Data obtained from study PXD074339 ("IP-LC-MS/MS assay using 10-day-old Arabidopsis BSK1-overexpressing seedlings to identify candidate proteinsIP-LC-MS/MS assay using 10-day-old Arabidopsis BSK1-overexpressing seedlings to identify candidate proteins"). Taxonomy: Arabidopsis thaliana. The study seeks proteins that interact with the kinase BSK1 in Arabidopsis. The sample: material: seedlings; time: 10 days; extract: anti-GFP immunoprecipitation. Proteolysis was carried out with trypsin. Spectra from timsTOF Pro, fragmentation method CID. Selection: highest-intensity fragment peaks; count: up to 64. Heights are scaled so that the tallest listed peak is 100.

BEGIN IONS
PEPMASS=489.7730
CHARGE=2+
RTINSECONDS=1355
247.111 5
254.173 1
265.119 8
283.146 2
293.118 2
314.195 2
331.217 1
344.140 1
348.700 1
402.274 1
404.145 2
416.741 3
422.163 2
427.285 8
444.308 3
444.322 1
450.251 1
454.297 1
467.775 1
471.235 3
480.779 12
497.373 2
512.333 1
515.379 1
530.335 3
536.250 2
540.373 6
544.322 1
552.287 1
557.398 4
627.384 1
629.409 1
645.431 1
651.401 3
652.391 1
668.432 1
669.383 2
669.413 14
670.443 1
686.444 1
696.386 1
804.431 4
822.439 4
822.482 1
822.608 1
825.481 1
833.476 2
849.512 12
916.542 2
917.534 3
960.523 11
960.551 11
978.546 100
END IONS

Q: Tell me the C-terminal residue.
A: That is arginine (R).

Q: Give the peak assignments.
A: a2 (265.119) | b2 (293.118) | y2-17 (314.195) | b3-18 (404.145) | y6-17^2 (416.741) | b3 (422.163) | y3-17 (427.285) | y3 (444.308) | precursor-18^2 (480.779) | y4-17 (540.373) | y4 (557.398) | y5-18 (668.432) | y5-17 (669.413) | y5 (686.444) | b6 (804.431) | y6 (849.512) | precursor (978.546)

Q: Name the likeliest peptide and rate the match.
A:
- EYELLRR - 0.99